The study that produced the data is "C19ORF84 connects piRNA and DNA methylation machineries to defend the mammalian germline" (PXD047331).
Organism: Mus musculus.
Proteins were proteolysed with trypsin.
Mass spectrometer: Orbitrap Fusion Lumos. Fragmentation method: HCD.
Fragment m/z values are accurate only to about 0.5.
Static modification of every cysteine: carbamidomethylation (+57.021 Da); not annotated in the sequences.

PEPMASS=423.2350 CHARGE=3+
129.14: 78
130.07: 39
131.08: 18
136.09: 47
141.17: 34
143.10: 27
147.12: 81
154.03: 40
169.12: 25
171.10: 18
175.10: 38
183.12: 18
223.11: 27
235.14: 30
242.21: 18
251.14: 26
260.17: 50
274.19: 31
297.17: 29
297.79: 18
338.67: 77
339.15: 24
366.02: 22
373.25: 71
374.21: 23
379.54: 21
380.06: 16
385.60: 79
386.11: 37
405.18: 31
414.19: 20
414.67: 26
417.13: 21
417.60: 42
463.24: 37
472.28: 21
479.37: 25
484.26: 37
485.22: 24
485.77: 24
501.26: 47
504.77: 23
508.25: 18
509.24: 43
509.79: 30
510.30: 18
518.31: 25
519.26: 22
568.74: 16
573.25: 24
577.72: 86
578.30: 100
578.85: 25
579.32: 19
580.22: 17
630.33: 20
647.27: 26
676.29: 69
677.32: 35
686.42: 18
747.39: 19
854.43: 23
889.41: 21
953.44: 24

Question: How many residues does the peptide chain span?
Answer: 10 residues long.

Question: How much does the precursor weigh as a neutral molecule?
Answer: By the relation M = (m/z − 1.00728) × 3, M is 1266.683 Da.

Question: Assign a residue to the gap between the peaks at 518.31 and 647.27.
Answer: The observed gap, 128.96, agrees with the residue mass of glutamate (E), 129.04.

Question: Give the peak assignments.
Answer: y1+ at 147.12 | y2+ at 260.17 | y4+ at 518.31 | y5+ at 647.27 | y7+ at 889.41 | y8++ at 509.24 | y9++ at 578.30 | y9+++ at 385.60 | b2+ at 251.14 | b4+ at 508.25 | b8++ at 504.77 | y1-H2O+ at 129.14 | y2-H2O+ at 242.21 | a2+ at 223.11 | parent-H2O+++ at 417.60

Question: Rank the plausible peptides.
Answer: LHKELEEELK
Confidence in the match: 99%

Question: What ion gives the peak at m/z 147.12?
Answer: Ion y1+ is the peak at m/z 147.12: the last residue (K), charge 1+.

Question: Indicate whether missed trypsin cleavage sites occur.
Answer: It contains 1, located after K3.

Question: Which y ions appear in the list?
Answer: y1, y2, y4, y5, y7, y8 and y9.